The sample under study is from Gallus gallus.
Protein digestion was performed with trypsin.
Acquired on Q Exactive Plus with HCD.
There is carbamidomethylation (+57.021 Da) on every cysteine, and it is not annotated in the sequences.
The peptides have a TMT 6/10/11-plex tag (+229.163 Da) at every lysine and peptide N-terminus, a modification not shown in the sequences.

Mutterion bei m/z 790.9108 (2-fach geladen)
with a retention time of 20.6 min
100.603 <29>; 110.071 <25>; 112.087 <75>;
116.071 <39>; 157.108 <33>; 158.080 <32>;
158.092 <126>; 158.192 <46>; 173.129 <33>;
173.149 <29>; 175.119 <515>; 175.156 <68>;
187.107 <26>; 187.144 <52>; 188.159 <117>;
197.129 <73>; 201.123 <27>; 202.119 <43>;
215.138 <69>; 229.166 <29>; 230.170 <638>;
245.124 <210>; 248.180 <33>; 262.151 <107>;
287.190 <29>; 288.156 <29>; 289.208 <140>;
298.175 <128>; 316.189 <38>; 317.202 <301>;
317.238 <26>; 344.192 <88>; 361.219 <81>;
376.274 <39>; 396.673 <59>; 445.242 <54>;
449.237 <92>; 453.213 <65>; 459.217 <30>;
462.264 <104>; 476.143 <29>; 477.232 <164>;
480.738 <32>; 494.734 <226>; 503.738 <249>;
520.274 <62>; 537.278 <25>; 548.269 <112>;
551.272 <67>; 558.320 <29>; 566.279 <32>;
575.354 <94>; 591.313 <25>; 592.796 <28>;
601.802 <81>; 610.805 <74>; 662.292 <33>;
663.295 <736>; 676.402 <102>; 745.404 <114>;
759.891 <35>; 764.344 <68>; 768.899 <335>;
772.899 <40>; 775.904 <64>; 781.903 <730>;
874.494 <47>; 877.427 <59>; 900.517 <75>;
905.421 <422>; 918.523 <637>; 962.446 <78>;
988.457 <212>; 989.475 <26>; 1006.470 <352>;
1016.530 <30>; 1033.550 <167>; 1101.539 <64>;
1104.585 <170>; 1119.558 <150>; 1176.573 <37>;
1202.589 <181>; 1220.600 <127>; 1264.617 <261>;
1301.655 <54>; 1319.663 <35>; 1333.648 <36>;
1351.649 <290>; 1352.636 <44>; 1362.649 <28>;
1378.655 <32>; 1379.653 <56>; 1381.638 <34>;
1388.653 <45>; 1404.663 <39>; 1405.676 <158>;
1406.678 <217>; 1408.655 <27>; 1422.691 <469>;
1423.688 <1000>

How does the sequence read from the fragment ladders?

Given a precursor m/z of 790.9108 and a charge of 2+, the neutral mass equals 1579.807 Da.

y-ion series, C-terminus onward, starting at 19.018 (water plus a proton):
y1 175.119: +156.101 = R
y2 262.151: +87.032 = S
y3 361.219: +99.068 = V
y4 462.264: +101.045 = T
y5 575.354: +113.090 = L/I
y6 676.402: +101.048 = T
y8 918.523: +242.121 = a mass that would fit E + L/I, or N + Q
y9 1033.550: +115.027 = D
y10 1104.585: +71.035 = A
y11 1264.617: +160.032 = C(+57.02)
Subtract the last y ion from the whole peptide (MH+): 316.20 = S with the terminal +229.16

With a proton (1.007) as the starting point, the b ladder from the N-terminus reads:
b1 317.202: +316.195 = S with the terminal +229.16
b2 477.232: +160.030 = C(+57.02)
b3 548.269: +71.037 = A
b4 663.295: +115.026 = D
b6 905.421: +242.126 = a mass that would fit E + L/I
b7 1006.470: +101.049 = T
b8 1119.558: +113.088 = L/I
b9 1220.600: +101.042 = T
b10 1319.663: +99.063 = V
Between the last b ion and the whole peptide (MH+ - H2O): 243.14 = a mass that would fit R + S

These steps get as far as SCAD{242.126}TLTVSR, leaving the gaps open. I and L are not distinguished.

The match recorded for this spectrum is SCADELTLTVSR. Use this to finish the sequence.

EL accounts for the 242.126 gap (calc. 242.127).
The peptide's calculated mass is 1579.808 Da.

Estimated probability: 99%
Ions assigned:
m/z 112.087: immonium R-NH3
m/z 157.108: y1-H2O
m/z 158.092: y1-NH3
m/z 173.129: int TV-CO
m/z 175.119: y1
m/z 187.107: int VS
m/z 187.144: int LT-CO
m/z 197.129: int LT-H2O
m/z 201.123: int TV
m/z 215.138: int LT
m/z 230.170: whole tag
m/z 245.124: y2-NH3
m/z 262.151: y2
m/z 288.156: int TVS
m/z 289.208: a1
m/z 317.202: b1
m/z 344.192: y3-NH3
m/z 361.219: y3
m/z 445.242: y4-NH3
m/z 449.237: a2
m/z 459.217: b2-H2O
m/z 462.264: y4
m/z 476.143: int CADE
m/z 477.232: b2
m/z 520.274: a3
m/z 548.269: b3
m/z 558.320: y5-NH3
m/z 575.354: y5
m/z 663.295: b4
m/z 676.402: y6
m/z 781.903: parent-H2O^2
m/z 877.427: a6
m/z 900.517: y8-H2O
m/z 905.421: b6
m/z 918.523: y8
m/z 988.457: b7-H2O
m/z 1006.470: b7
m/z 1016.530: y9-NH3
m/z 1033.550: y9
m/z 1101.539: b8-H2O
m/z 1104.585: y10
m/z 1119.558: b8
m/z 1202.589: b9-H2O
m/z 1220.600: b9
m/z 1264.617: y11
m/z 1301.655: b10-H2O
m/z 1319.663: b10